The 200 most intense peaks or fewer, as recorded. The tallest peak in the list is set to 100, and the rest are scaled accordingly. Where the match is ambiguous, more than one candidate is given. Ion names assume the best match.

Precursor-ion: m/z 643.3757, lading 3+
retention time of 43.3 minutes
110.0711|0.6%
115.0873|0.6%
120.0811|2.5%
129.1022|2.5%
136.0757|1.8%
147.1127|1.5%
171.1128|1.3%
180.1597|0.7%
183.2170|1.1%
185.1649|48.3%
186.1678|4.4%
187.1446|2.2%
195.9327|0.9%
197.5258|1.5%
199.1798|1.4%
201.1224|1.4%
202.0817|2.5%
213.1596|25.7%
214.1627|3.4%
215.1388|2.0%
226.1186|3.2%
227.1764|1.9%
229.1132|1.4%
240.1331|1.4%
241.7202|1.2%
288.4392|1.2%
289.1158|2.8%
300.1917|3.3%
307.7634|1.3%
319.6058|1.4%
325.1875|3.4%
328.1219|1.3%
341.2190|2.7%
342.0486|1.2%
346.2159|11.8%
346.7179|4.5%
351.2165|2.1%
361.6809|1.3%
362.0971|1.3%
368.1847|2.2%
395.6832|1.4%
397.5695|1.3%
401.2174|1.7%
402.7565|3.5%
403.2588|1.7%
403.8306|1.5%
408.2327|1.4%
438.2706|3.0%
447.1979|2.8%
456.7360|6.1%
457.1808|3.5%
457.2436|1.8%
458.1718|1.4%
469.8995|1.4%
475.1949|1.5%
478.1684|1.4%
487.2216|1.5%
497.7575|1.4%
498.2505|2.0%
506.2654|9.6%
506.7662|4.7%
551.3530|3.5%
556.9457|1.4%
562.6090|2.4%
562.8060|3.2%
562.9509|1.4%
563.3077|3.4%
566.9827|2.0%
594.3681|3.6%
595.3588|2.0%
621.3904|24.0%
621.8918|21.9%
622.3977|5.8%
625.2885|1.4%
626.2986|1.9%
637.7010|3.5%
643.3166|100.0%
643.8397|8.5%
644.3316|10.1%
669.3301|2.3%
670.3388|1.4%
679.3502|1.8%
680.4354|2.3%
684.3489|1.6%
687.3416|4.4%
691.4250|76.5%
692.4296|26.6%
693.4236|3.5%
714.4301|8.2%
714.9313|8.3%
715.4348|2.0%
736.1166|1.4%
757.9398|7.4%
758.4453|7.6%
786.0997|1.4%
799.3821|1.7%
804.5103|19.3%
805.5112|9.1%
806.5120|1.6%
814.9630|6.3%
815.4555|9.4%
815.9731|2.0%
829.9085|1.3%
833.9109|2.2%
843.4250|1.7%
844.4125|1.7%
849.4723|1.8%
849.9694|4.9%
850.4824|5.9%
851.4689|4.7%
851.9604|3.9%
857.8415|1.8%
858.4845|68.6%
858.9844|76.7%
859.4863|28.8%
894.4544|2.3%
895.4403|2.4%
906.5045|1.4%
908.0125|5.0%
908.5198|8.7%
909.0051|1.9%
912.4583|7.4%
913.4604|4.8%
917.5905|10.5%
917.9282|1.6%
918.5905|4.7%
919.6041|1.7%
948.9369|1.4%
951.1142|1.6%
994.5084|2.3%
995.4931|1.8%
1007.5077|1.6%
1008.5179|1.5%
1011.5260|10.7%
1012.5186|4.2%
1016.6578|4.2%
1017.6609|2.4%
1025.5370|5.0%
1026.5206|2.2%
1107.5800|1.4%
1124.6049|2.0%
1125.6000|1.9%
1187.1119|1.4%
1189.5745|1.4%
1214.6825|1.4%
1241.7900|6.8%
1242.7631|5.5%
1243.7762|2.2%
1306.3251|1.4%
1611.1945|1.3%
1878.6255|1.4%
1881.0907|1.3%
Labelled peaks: 147.11 (y1), 341.22 (y3), 171.11 (y3++), 594.37 (y5), 691.43 (y6), 346.22 (y6++), 804.51 (y7), 402.76 (y7++), 917.59 (y8), 1016.66 (y9), 621.39 (y11++), 714.43 (y12++), 757.94 (y13++), 814.96 (y14++), 858.48 (y15++), 908.01 (y16++), 213.16 (b2), 300.19 (b3), 687.34 (b6), 912.46 (b8), 1011.53 (b9), 1124.60 (b10), 129.10 (y1-H2O), 849.47 (y15-H2O++), 849.97 (y15-NH3++), 669.33 (b6-H2O), 894.45 (b8-H2O), 895.44 (b8-NH3), 994.51 (b9-NH3), 1107.58 (b10-NH3), 185.16 (a2), 637.70 (prec-NH3+++), 199.18 (internal-IL-CO), 202.08 (internal-SN), 226.12 (internal-PQ), 227.18 (internal-IL), 289.12 (internal-SNS), 325.19 (internal-PQV), 351.22 (internal-PPR), 438.27 (internal-PQVI), 475.19 (internal-SNSW), 551.35 (internal-PQVIL), 186.17 (a2 isotope), 214.16 (b2 isotope), 346.72 (y6++ isotope), 403.26 (y7++ isotope), 621.89 (y11++ isotope), 622.40 (y11++ 2nd isotope), 670.34 (b6-H2O isotope), 692.43 (y6 isotope), 714.93 (y12++ isotope), 715.43 (y12++ 2nd isotope), 758.45 (y13++ isotope), 805.51 (y7 isotope), 806.51 (y7 2nd isotope), 858.98 (y15++ isotope), 859.49 (y15++ 2nd isotope), 908.52 (y16++ isotope), 913.46 (b8 isotope), 918.59 (y8 isotope), 1017.66 (y9 isotope), 1125.60 (b10 isotope)
Peptide matches:
#1 LVSNSWPQVILPPRPPK, 0.99
Modifications: none
Molecular formula: C91H146N24O22
Monoisotopic mass: 1927.1044 Da
Share of listed intensity explained: 67%
Cleavages seen: 13 of 16
Precursor neutral mass: 1927.105 Da
Order not shown by the fragments: P7-Q8, P13-R14

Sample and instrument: Recorded for this sample: run type: standard. MS2 fragmentation method: HCD. No biological sample was used; the peptides were synthesised.